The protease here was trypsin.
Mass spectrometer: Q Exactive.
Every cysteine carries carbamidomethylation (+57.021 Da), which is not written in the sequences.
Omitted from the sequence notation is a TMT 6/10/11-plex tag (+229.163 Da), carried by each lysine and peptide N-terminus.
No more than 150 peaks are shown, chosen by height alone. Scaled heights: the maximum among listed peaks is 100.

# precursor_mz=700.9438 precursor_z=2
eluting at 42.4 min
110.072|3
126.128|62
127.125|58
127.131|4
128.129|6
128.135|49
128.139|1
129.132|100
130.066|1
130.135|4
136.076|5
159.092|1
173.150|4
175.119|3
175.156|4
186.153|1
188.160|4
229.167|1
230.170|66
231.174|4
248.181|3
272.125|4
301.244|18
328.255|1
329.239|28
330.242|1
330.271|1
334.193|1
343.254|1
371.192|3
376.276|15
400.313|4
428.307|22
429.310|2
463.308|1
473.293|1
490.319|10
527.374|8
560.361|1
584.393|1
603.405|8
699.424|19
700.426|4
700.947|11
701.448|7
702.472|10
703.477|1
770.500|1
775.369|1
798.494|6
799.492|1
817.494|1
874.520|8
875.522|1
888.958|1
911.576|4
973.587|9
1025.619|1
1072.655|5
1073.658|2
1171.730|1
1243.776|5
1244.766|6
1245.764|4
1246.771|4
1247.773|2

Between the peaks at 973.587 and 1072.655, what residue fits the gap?
The step is 99.068; valine (V) has residue mass 99.068 and matches it.

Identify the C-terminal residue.
Lysine, written K.

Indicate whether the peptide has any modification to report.
No modification to report.

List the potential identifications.
VVVGDVLNK - almost certain

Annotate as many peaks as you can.
tag reporter 129.132, intact tag 230.170, tag reporter 126.128, tag reporter 127.125, tag reporter 128.135, b(1) 329.239, b(2) 428.307, a(1) 301.244, y(1) 376.276, precursor 2+ 700.947, y(2) 490.319, y(7) 973.587, y(6) 874.520, y(3) 603.405, b(3) 527.374, precursor 2+ 13C 701.448, b(6) 798.494, tag reporter 128.129, y(8) 1072.655, tag reporter 130.135, b(7) 911.576, a(2) 400.313, intact tag 13C 231.174, tag reporter 127.131, internal VGD 272.125, internal VVGD 371.192, b(2) 13C 429.310, y(8) 13C 1073.658, tag reporter 128.139, b(6) 13C 799.492, y(6) 13C 875.522, b(8) 1025.619, b(4) 584.393, a(6) 770.500, b(1) 13C 330.242, y(5) 817.494, y(2)-NH3 473.293